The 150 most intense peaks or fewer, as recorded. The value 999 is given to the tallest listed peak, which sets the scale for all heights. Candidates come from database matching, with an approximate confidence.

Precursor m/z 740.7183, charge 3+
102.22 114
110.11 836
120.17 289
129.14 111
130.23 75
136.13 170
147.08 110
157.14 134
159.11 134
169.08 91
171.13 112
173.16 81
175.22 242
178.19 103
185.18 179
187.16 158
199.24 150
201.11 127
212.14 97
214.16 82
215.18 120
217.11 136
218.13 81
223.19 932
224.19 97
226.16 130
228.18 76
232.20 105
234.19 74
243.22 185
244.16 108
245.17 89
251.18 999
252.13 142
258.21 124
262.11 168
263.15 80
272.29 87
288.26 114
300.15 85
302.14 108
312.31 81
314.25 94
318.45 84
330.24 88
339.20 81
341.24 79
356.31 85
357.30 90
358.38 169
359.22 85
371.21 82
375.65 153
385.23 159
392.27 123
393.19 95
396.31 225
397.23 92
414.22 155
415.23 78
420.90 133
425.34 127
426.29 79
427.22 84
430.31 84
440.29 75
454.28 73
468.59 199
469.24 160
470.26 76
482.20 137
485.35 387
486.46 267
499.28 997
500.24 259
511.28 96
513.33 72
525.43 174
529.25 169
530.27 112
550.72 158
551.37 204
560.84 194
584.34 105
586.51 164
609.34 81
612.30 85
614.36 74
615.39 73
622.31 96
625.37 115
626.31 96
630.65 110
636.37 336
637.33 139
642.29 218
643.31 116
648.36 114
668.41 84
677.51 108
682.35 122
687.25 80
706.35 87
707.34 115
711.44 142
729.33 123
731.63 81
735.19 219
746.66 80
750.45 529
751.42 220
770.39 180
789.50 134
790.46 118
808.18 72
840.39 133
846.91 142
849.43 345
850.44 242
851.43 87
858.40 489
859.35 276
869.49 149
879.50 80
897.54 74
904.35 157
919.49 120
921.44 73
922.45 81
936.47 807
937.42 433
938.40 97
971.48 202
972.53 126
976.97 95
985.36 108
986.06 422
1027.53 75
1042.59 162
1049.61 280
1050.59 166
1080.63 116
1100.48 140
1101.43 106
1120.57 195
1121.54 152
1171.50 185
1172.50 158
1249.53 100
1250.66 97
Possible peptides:
1. HLYDLSELEALSVNHPNLR (confidence 0.99)
PTMs: none
Elemental formula: C98H154N28O31
Theoretical neutral mass: 2219.1335 Da
Error: -0.2 ppm
Explained intensity: 50%
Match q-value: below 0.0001
Residues the ladder does not order: H1-L2, P16-N17
Peak identities: 110.11 -> imm(H); 136.13 -> imm(Y); 157.14 -> y1-H2O; 175.22 -> y1; 223.19 -> a2; 251.18 -> b2; 288.26 -> y2; 385.23 -> y3-NH3; 414.22 -> b3; 499.28 -> y4; 500.24 -> y4 iso1; 511.28 -> b4-H2O; 525.43 -> y9 2+; 529.25 -> b4; 550.72 -> b9 2+; 560.84 -> y10 2+; 586.51 -> b10 2+; 614.36 -> a5; 625.37 -> y11 2+; 636.37 -> y5; 637.33 -> y5 iso1; 642.29 -> b5; 643.31 -> b5 iso1; 729.33 -> b6; 746.66 -> y13 2+; 750.45 -> y6; 751.42 -> y6 iso1; 840.39 -> b7-H2O; 849.43 -> y7; 850.44 -> y7 iso1; 858.40 -> b7; 859.35 -> b7 iso1; 919.49 -> y8-NH3; 936.47 -> y8; 937.42 -> y8 iso1; 971.48 -> b8; 972.53 -> b8 iso1; 1049.61 -> y9; 1050.59 -> y9 iso1; 1100.48 -> b9; 1101.43 -> b9 iso1; 1120.57 -> y10; 1121.54 -> y10 iso1; 1171.50 -> b10; 1172.50 -> b10 iso1

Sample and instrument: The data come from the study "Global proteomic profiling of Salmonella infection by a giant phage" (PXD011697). This sample is of Salmonella phage SPN3US origin. Sample conditions: material: cells; medium: M9CA medium with glucose. Protein cleavage by trypsin. Recorded on Orbitrap Fusion Lumos. Fragment tolerance: 0.5 m/z.